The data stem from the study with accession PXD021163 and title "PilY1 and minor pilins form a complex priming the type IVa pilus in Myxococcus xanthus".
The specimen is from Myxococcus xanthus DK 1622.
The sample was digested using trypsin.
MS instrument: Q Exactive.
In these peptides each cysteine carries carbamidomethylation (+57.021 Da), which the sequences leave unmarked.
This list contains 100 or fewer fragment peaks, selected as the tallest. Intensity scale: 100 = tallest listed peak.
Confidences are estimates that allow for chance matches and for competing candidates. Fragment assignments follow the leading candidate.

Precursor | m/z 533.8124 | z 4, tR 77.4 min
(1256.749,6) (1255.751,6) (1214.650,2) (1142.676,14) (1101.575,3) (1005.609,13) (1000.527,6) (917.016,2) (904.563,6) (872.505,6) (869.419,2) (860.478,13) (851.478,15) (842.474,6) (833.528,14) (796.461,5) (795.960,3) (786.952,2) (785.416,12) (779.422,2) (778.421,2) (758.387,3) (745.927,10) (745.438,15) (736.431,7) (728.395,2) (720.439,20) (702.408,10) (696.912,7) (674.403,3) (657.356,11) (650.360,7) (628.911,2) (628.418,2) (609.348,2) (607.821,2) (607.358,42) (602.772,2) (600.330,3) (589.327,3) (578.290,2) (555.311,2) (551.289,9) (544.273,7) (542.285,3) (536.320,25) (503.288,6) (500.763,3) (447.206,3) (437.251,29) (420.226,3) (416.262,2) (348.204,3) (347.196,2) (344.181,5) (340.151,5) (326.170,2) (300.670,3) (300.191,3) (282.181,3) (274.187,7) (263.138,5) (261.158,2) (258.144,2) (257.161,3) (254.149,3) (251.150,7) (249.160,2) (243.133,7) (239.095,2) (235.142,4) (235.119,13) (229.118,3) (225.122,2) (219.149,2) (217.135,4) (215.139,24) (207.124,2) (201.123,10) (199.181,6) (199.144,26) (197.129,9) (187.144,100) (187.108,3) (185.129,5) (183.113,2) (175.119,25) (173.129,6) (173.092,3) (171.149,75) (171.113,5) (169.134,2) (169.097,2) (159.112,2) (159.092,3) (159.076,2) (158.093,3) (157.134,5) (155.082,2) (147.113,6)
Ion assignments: 175.12 [y1], 274.19 [y2], 437.25 [y3], 536.32 [y4], 607.36 [y5], 720.44 [y6], 833.53 [y7], 904.56 [y8], 1005.61 [y9], 1142.68 [y10], 1255.75 [y11], 696.91 [y12^2], 745.44 [y13^2], 795.96 [y14^2], 860.48 [y15^2], 917.02 [y16^2], 199.14 [b2], 300.19 [b3], 650.36 [b12^2], 158.09 [y1-NH3], 257.16 [y2-NH3], 420.23 [y3-NH3], 736.43 [y13-H2O^2], 786.95 [y14-H2O^2], 851.48 [y15-H2O^2], 282.18 [b3-H2O], 555.31 [b10-H2O^2], 171.15 [a2], 155.08 [int TA-H2O], 157.13 [int AL-CO], 171.11 [int AV], 173.09 [int TA], 173.13 [int VT-CO], 183.11 [int VT-H2O], 185.13 [int AL], 187.14 [int TI-CO], 197.13 [int TI-H2O], 201.12 [int VT], 207.12 [int PH-CO], 215.14 [int TI], 225.12 [int IE-H2O], 235.12 [int PH], 235.14 [int VY-CO], 243.13 [int IE], 251.15 [int HL], 263.14 [int VY], 326.17 [int TIE-H2O], 344.18 [int TIE], 348.20 [int PHL], 796.46 [y14^2 isotope], 1256.75 [y11 isotope]
Hits:
- VVTIETPHLHTALLAVYVR, 99%
Elemental formula: C99H162N26O26 | Intensity explained: 77% | Bond coverage: 17 of 18 | From protein: Peptidase, M16 (Pitrilysin) family (MXAN_5035, Q1D2D3)